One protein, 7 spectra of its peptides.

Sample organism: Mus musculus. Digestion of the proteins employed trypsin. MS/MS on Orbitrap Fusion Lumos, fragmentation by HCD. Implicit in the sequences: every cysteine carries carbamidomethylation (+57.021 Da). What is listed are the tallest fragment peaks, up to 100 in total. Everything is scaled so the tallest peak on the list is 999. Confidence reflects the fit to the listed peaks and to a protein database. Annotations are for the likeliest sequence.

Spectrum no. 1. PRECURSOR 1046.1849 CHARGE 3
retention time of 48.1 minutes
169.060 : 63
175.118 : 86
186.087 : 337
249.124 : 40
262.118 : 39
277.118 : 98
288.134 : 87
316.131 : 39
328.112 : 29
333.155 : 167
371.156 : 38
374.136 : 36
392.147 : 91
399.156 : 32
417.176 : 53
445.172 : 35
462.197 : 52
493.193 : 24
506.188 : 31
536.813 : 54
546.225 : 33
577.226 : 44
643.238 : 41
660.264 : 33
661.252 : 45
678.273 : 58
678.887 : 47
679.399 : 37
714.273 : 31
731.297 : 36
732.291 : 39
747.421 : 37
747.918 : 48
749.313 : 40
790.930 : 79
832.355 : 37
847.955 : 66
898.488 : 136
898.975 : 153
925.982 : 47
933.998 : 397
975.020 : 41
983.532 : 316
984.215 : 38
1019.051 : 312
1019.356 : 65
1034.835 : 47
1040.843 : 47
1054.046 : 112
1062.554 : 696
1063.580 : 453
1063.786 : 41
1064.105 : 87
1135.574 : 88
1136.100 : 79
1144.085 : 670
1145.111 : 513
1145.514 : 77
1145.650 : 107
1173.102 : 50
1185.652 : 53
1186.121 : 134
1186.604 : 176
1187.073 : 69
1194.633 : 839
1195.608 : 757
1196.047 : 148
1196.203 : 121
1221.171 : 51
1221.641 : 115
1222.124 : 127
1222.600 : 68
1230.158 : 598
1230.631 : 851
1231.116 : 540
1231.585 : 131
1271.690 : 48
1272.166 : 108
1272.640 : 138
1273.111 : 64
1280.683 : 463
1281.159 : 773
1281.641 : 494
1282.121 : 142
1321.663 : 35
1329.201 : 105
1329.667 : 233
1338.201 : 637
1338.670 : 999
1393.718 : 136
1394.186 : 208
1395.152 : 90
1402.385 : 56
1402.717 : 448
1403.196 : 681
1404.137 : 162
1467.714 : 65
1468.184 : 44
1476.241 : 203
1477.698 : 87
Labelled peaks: 175.118 (y1+ +R), 536.813 (y10++), 678.887 (y13++ +GQV), 747.421 (y14++ +H), 790.930 (y15++ +S), 847.955 (y16++ +N), 898.488 (y17++ +T), 933.998 (y18++ +A), 983.532 (y19++ +V), 1019.051 (y20++ +A), 1062.554 (y21++ +S), 1144.085 (y22++ +Y), 1194.633 (y23++ +T), 1230.158 (y24++ +A), 1280.683 (y25++ +T), 1338.201 (y26++ +D), 1402.717 (y27++ +E), 1476.241 (y28++ +F), 186.087 (b2+ +AN), 333.155 (b3+ +F), 462.197 (b4+ +E), 577.226 (b5+ +D), 678.273 (b6+ +T), 749.313 (b7+ +A), 975.020 (y19-NH3++), 1054.046 (y21-NH3++), 1135.574 (y22-NH3++), 1186.121 (y23-NH3++), 1221.641 (y24-NH3++), 1272.166 (y25-NH3++), 1329.667 (y26-NH3++), 1393.718 (y27-H2O++), 1394.186 (y27-NH3++), 1467.714 (y28-NH3++), 169.060 (b2-NH3+), 316.131 (b3-NH3+), 445.172 (b4-NH3+), 660.264 (b6-H2O+), 661.252 (b6-NH3+), 731.297 (b7-H2O+), 732.291 (b7-NH3+), 832.355 (b8-H2O+), 1395.152 (b28-NH3++), 249.124 (int FE-CO), 262.118 (int NF), 277.118 (int FE), 374.136 (int FED-H2O), 392.147 (int FED), 493.193 (int FEDT), 506.188 (int NFED), 747.918 (y14++ 13C)
Ranked matches:
1. ANFEDTATYSAVATNSHGQVSTNAAVVVRR [firm, 99%]

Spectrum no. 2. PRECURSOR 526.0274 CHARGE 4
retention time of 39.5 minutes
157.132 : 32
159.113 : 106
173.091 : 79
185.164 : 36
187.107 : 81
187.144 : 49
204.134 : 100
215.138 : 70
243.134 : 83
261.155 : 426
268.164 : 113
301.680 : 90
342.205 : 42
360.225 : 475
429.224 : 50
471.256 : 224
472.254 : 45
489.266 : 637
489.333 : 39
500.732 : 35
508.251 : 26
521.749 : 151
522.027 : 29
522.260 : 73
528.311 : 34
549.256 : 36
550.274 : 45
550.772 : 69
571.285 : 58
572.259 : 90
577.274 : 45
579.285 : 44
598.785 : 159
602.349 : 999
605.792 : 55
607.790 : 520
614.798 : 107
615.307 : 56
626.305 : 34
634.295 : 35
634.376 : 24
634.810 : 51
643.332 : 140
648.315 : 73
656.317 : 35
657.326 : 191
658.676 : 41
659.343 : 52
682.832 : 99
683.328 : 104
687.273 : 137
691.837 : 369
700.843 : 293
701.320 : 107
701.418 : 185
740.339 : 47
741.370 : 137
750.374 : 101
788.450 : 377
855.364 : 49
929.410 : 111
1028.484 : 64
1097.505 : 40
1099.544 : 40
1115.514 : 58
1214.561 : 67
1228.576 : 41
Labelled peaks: 204.134 (y2+ +GK), 261.155 (y3+ +G), 360.225 (y4+ +V), 489.266 (y5+ +E), 602.349 (y6+ +L), 301.680 (y6++), 701.418 (y7+ +V), 788.450 (y8+ +S), 173.091 (b2+ +AT), 528.311 (b4+ +LK[+114.0429]), 643.332 (b5+ +D), 1099.544 (b9+), 550.274 (b9++), 1214.561 (b10+ +D), 607.790 (b10++), 657.326 (b11++ +V), 700.843 (b12++ +S), 750.374 (b13++ +V), 187.107 (y2-NH3+), 471.256 (y5-H2O+), 342.205 (y7-H2O++), 268.164 (b3-H2O+), 626.305 (b5-NH3+), 598.785 (b10-H2O++), 648.315 (b11-H2O++), 691.837 (b12-H2O++), 741.370 (b13-H2O++), 187.144 (int TL-CO), 215.138 (int TL), 243.134 (int LE)
Ranked matches:
1. ATLK[+114.0429]DDRGQDVSVLEVGGK [firm, 99%]

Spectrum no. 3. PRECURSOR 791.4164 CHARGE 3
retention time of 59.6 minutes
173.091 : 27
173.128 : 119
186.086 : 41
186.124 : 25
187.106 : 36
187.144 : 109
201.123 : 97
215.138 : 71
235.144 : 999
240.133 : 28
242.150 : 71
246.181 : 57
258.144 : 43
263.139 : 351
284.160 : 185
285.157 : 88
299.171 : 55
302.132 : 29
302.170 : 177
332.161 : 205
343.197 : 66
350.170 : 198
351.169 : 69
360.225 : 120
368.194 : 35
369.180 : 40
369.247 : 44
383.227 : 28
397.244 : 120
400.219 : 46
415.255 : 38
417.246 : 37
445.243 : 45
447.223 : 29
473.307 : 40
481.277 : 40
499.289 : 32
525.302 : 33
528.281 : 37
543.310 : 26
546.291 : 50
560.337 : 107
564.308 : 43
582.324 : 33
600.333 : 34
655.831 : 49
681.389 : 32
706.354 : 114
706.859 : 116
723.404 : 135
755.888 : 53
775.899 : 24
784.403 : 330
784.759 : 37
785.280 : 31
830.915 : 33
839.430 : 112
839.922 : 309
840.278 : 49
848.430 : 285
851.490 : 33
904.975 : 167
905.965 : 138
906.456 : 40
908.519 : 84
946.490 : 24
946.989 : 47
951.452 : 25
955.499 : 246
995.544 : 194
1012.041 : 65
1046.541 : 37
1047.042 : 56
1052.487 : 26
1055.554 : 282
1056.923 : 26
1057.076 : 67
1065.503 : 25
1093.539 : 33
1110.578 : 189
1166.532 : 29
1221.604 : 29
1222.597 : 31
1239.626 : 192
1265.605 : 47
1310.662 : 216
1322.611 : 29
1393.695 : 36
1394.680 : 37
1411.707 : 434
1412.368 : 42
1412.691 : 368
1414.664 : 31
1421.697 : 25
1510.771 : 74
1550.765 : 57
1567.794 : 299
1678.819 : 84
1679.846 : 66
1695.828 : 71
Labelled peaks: 246.181 (y2+ +VK), 360.225 (y3+ +N), 473.307 (y4+ +I), 560.337 (y5+ +S), 723.404 (y6+ +Y), 851.490 (y7+ +K), 908.519 (y8+ +G), 995.544 (y9+ +S), 1110.578 (y10+ +D), 1239.626 (y11+ +E), 1310.662 (y12+ +A), 655.831 (y12++), 1411.707 (y13+ +T), 706.354 (y13++), 1510.771 (y14+ +V), 755.888 (y14++), 1567.794 (y15+ +G), 784.403 (y15++), 1695.828 (y16+ +Q), 848.430 (y16++), 904.975 (y17++ +I), 955.499 (y18++ +T), 1012.041 (y19++ +L), 1055.554 (y20++ +S), 263.139 (b2+ +YV), 350.170 (b3+ +S), 564.308 (b5+ +LT), 343.197 (y3-NH3+), 543.310 (y5-NH3+), 417.246 (y7-H2O++), 1093.539 (y10-NH3+), 1221.604 (y11-H2O+), 1222.597 (y11-NH3+), 1393.695 (y13-H2O+), 1394.680 (y13-NH3+), 1550.765 (y15-NH3+), 775.899 (y15-NH3++), 1678.819 (y16-NH3+), 839.430 (y16-H2O++), 839.922 (y16-NH3++), 946.490 (y18-H2O++), 946.989 (y18-NH3++), 1046.541 (y20-H2O++), 1047.042 (y20-NH3++), 332.161 (b3-H2O+), 445.243 (b4-H2O+), 546.291 (b5-H2O+), 235.144 (a2+), 173.091 (int TA), 173.128 (int SL-CO), 186.086 (int QG), 186.124 (int GK), 187.106 (int VS), 187.144 (int LT-CO), 201.123 (int SL), 215.138 (int LT), 240.133 (int GVT-H2O), 242.150 (int IQ), 258.144 (int GVT), 284.160 (int SLT-H2O), 285.157 (int QGV), 299.171 (int IQG), 302.132 (int TAE), 302.170 (int SLT), 400.219 (int TIQG), 415.255 (int SLTI), 706.859 (y13++ 13C)
Ranked matches:
1. YVSLTIQGVTAEDSGKYSINVK [firm, 99%]

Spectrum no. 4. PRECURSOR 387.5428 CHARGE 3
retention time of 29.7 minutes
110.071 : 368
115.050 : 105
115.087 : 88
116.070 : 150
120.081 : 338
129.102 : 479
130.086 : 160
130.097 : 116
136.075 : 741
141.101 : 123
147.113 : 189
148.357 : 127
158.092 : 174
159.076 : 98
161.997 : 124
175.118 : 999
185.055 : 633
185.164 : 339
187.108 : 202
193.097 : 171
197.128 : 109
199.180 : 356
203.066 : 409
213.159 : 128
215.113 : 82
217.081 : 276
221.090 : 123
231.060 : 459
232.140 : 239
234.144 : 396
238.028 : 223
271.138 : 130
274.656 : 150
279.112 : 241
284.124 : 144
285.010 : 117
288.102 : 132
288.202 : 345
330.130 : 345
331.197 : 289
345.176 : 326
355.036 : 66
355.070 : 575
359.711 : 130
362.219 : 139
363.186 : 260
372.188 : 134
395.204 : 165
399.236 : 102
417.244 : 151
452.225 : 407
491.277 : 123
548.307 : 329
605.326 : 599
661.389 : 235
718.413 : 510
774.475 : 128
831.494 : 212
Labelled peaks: 147.113 (y1+ +K), 234.144 (y2+ +S), 363.186 (y3+ +E), 605.326 (y4+ +K[+114.0429]), 718.413 (y5+ +L), 359.711 (y5++), 831.494 (y6+ +L), 231.060 (b2+ +DD), 330.130 (b3+ +V), 129.102 (y1-H2O+), 130.086 (y1-NH3+), 345.176 (y3-H2O+), 203.066 (a2+)
Ranked matches:
1. DDVLLK[+114.0429]ESK [firm, 99%]

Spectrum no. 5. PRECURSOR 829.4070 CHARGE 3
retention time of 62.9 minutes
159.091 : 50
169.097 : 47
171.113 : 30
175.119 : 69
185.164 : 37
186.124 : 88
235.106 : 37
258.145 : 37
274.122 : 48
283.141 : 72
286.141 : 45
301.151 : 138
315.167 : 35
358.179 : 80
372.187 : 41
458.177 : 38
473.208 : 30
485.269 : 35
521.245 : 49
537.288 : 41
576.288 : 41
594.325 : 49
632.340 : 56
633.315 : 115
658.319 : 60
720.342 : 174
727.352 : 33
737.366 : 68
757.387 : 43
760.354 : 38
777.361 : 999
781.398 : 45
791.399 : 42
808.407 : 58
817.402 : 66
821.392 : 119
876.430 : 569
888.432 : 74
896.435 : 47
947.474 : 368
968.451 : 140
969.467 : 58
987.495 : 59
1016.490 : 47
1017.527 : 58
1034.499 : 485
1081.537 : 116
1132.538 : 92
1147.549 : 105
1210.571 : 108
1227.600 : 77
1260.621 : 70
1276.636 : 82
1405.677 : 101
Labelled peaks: 175.119 (y1+ +R), 576.288 (y4+ +SWQ), 633.315 (y5+ +G), 720.342 (y6+ +S), 777.361 (y7+ +G), 876.430 (y8+ +V), 947.474 (y9+ +A), 1034.499 (y10+ +S), 1276.636 (y11+ +K[+114.0429]), 1405.677 (y12+ +E), 186.124 (b2+ +GK), 301.151 (b3+ +D), 658.319 (b6+ +PLM[+15.9949]), 821.392 (b7+ +Y), 968.451 (b8+ +F), 1081.537 (b9+ +I), 1210.571 (b10+ +E), 1016.490 (y10-H2O+), 169.097 (b2-NH3+), 283.141 (b3-H2O+), 594.325 (b6-CH4SO+), 757.387 (b7-CH4SO+), 1147.549 (b20-H2O++), 171.113 (int AV), 258.145 (int SAV), 315.167 (int SAVG), 358.179 (int PLM[+15.9949]), 372.187 (int EK[+114.0429]), 473.208 (int DPLM[+15.9949]), 485.269 (int IEK[+114.0429]), 521.245 (int PLM[+15.9949]Y), 632.340 (int FIEK[+114.0429]), 781.398 (int PLM[+15.9949]YFI), 159.091 (Imm-W)
Ranked matches:
1. GKDPLM[+15.9949]YFIEK[+114.0429]SAVGSGSWQR [firm, 99%]

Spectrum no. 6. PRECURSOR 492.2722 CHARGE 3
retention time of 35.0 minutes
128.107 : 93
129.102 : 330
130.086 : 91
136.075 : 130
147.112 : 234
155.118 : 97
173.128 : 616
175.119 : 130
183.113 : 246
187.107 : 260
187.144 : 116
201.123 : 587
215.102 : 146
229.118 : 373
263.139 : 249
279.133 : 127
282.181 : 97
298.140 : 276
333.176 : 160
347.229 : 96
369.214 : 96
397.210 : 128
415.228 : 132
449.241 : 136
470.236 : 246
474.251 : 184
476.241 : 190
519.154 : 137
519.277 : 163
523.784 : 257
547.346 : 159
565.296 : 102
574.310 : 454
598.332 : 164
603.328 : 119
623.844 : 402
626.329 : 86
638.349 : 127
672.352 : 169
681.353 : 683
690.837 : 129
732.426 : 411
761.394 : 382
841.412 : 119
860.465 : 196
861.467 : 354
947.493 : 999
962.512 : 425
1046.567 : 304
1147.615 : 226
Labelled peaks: 147.112 (y1+ +K), 333.176 (y3+ +GE), 470.236 (y4+ +H), 598.332 (y5+ +K), 761.394 (y6+ +Y), 860.465 (y7+ +V), 947.493 (y8+ +S), 474.251 (y8++), 1046.567 (y9+ +V), 523.784 (y9++), 1147.615 (y10+ +T), 574.310 (y10++), 623.844 (y11++ +V), 681.353 (y12++ +D), 229.118 (b2+ +ID), 129.102 (y1-H2O+), 130.086 (y1-NH3+), 565.296 (y10-H2O++), 672.352 (y12-H2O++), 201.123 (a2+), 187.107 (int VS), 215.102 (int DV), 263.139 (int VY), 449.241 (int VSVY), 136.075 (Imm-Y)
Ranked matches:
1. IDVTVSVYKHGEK [good, 90%]

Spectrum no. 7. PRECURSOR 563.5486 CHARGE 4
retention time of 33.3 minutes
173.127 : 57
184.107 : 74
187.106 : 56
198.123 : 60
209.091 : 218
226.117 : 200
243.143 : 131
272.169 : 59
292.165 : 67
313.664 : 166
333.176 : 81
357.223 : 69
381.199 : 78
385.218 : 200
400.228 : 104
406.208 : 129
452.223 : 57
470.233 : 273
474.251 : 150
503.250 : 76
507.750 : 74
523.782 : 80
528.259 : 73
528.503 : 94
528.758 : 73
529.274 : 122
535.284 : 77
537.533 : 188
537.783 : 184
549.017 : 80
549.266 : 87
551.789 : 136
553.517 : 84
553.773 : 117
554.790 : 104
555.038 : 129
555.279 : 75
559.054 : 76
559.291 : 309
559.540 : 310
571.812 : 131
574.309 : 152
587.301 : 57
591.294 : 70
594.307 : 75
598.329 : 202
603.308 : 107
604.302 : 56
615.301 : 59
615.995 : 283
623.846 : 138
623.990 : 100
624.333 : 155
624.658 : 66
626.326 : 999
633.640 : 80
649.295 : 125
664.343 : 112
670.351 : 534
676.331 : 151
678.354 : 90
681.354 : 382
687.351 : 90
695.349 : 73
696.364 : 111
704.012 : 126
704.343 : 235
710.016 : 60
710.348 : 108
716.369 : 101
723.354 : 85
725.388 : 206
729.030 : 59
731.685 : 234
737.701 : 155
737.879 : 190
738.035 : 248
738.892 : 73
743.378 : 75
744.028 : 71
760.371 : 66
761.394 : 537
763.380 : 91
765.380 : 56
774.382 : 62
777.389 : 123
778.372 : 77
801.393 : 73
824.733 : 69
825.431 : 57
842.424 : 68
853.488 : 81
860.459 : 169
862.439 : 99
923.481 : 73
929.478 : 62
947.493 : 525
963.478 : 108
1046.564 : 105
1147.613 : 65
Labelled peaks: 333.176 (y3+ +GEK), 470.233 (y4+ +H), 598.329 (y5+ +K), 761.394 (y6+ +Y), 381.199 (y6++), 860.459 (y7+ +V), 947.493 (y8+ +S), 474.251 (y8++), 1046.564 (y9+ +V), 523.782 (y9++), 1147.613 (y10+ +T), 574.309 (y10++), 623.846 (y11++ +V), 681.354 (y12++ +D), 923.481 (y17++), 615.995 (y17+++), 670.351 (y18+++ +Y), 243.143 (b2+ +NK), 406.208 (b3+ +Y), 649.295 (b6+ +GGE), 777.389 (b7+ +K), 503.250 (b9++ +ID), 603.308 (b11++ +VT), 696.364 (b13++ +VS), 452.223 (y4-H2O+), 743.378 (y6-H2O+), 929.478 (y8-H2O+), 226.117 (b2-NH3+), 760.371 (b7-NH3+), 594.307 (b11-H2O++), 687.351 (b13-H2O++), 559.054 (p-H2O++++), 559.291 (p-NH3++++), 187.106 (int VS), 292.165 (int KY), 559.540 (p-NH3++++ 13C)
Ranked matches:
1. NKYGGEKIDVTVSVYKHGEK [firm, 99%]

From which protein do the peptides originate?
Myomesin 2 (Myom2, Q14BI5).

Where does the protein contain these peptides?
ANFEDTATYSAVATNSHGQVSTNAAVVVRR (219-248), DDVLLKESK (319-327), GKDPLMYFIEKSAVGSGSWQR (538-558), ATLKDDRGQDVSVLEVGGK (1200-1218), YVSLTIQGVTAEDSGKYSINVK (1400-1421), NKYGGEKIDVTVSVYKHGEK (1422-1441), IDVTVSVYKHGEK (1429-1441).

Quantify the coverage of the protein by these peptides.
The peptides cover 121 of the 1463 residues, i.e. 8%.